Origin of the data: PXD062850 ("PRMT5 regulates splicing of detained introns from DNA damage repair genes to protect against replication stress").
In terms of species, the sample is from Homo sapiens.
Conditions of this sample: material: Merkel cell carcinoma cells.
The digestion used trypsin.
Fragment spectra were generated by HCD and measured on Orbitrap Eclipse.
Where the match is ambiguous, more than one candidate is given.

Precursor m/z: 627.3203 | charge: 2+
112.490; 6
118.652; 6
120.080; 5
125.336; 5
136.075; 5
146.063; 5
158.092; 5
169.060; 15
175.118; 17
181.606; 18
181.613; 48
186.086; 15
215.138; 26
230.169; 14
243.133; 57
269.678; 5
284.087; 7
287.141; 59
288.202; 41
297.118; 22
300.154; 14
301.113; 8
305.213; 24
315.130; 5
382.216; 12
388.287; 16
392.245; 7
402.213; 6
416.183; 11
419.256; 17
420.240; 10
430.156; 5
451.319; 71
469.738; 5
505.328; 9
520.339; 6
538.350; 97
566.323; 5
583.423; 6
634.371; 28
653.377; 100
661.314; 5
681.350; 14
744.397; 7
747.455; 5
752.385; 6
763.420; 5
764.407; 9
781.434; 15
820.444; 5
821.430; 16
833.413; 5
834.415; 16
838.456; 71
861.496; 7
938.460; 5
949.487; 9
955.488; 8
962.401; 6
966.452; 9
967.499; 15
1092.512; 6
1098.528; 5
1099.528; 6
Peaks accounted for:
* 451.319 = y1
* 838.456 = y5
* 967.499 = y6
* 287.141 = b2
* 416.183 = b3
* 820.444 = y5-H2O
* 821.430 = y5-NH3
* 949.487 = y6-H2O
* 146.063 = a1
* 305.213 = tag ion
Possible identities:
#1 [Acetyl]-MIEESGNK[TMTpro], fairly high
PTMs: acetylation on the N-terminus and a TMTpro tag on K8; Elemental formula: C46[13C]7H89N11[15N]2O19S; Precursor error: -2.7 ppm; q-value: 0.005; Source protein: Dystrobrevin beta (DTNB, O60941); Residues: 1-8; Precursor neutral mass: 1252.626 Da; Order taken from the database: M1-I2, E4-N7